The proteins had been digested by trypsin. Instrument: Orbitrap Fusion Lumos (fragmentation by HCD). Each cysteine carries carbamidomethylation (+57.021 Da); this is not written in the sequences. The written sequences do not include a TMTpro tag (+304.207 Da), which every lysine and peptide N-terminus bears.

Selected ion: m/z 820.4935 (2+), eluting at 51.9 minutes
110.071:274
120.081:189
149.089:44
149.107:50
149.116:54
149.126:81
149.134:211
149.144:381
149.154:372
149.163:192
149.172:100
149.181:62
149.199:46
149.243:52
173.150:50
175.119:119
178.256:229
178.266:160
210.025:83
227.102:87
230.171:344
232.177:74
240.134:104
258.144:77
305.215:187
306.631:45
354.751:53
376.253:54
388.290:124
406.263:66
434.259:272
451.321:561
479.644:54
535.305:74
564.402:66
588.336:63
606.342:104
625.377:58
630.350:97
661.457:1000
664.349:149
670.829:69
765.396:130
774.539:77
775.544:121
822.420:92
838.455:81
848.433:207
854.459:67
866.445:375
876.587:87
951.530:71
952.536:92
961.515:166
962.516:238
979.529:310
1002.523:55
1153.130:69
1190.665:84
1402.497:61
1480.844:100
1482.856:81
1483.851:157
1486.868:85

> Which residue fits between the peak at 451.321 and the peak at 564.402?
The separation is 113.081, consistent with leucine or isoleucine (L/I) at residue mass 113.084.

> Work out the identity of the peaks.
y(1) +K 451.321; y(2) +I 564.402; y(3) +P 661.457; y(4) +L 774.539; b(1) +E 434.259; b(2) +T 535.305; b(3) +E 664.349; b(4) +T 765.396; b(5) +T 866.445; b(6) +L 979.529; b(5)-18 848.433; b(6)-18 961.515; a(1) 406.263; a(6) 951.530; intact tag 305.215

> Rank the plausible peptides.
ETETTLPIK, 99%

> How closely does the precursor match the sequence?
The calculated m/z comes out at 820.4917, for an error of +2.1 ppm.